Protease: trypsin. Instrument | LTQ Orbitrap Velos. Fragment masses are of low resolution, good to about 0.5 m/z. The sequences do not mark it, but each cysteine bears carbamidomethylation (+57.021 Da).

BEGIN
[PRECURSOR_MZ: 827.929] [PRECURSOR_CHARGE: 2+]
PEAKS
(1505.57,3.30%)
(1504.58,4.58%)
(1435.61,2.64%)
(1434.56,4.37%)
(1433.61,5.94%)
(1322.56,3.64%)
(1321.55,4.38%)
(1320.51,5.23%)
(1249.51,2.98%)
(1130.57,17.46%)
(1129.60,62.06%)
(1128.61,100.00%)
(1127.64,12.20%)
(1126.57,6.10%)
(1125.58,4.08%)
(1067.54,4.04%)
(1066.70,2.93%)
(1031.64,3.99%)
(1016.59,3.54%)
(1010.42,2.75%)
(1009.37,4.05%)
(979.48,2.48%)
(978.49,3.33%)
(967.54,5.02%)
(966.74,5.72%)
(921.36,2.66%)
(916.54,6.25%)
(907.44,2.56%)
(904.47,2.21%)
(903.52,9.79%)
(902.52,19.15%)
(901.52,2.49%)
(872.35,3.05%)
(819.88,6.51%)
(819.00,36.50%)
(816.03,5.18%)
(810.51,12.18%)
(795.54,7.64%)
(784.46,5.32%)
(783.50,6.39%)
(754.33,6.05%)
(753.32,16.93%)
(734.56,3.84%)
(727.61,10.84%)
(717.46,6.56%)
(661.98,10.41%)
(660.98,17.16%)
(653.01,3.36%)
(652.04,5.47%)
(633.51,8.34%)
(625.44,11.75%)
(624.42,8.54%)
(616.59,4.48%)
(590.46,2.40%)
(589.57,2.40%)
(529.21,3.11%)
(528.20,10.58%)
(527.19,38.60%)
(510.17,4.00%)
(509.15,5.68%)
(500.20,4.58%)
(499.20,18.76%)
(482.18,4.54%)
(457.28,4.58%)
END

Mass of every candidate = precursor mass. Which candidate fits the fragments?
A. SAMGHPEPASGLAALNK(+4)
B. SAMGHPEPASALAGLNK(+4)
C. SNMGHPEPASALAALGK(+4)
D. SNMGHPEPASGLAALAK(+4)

SNMGHPEPASGLAALAK(+4), choice D.

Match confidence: high
Fragment ions:
499.20,a5
509.15,b5-H2O
527.19,b5
528.20,b5 M+1
590.46,y6
624.42,y13-H2O++ or b6
625.44,b13++
633.51,y13++
660.98,b14++
727.61,y15++
734.56,y8
753.32,b7
754.33,b7 M+1
819.00,precursor-H2O++
902.52,y10
903.52,y10 M+1
921.36,b9
1031.64,y11
1128.61,y12
1129.60,y12 M+1
1249.51,b13
1320.51,b14
1321.55,b14 M+1
1433.61,b15
1434.56,b15 M+1
1504.58,b16
1505.57,b16 M+1